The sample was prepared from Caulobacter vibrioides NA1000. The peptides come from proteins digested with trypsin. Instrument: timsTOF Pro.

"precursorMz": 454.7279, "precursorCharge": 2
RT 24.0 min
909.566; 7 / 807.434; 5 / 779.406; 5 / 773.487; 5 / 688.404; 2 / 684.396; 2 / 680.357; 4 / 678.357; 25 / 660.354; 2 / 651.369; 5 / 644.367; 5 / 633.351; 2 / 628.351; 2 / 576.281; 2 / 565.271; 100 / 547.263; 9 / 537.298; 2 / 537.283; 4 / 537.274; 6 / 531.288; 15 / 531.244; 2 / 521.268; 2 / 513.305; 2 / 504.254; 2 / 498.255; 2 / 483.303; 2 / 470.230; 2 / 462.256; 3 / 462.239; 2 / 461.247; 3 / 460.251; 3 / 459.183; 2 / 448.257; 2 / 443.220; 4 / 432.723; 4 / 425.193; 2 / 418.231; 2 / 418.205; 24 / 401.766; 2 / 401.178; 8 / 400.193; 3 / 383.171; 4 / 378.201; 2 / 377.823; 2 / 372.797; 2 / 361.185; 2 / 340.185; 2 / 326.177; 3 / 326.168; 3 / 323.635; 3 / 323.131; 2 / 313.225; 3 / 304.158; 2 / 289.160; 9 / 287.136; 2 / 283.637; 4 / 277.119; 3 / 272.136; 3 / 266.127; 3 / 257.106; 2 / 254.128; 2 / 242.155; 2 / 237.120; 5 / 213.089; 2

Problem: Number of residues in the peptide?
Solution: Length: 7 residues.

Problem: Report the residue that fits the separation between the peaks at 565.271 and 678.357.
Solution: The two peaks differ by 113.086; this matches leucine or isoleucine (L/I), residue mass 113.084.

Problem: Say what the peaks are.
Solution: y2 +NR (289.16), y3 +E (418.21), y4 +F (565.27), y5 +I (678.36), y6 +T (779.41), y2-NH3 (272.14), y3-H2O (400.19), y3-NH3 (401.18), y4-H2O (547.26), b2-H2O (213.09), b3-H2O (326.17), internal-FE (277.12)

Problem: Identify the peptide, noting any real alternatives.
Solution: ETIFENR
Assignment confidence: near certain

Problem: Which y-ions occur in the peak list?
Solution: y2, y3, y4, y5 and y6.

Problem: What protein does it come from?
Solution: UDP-N-acetylglucosamine 1-carboxyvinyltransferase (murA, B8GZB1), residues 330 to 336.

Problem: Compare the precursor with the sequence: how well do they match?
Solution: The expected m/z is 454.7272, making the error +1.4 ppm.

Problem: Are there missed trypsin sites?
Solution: No missed cleavages.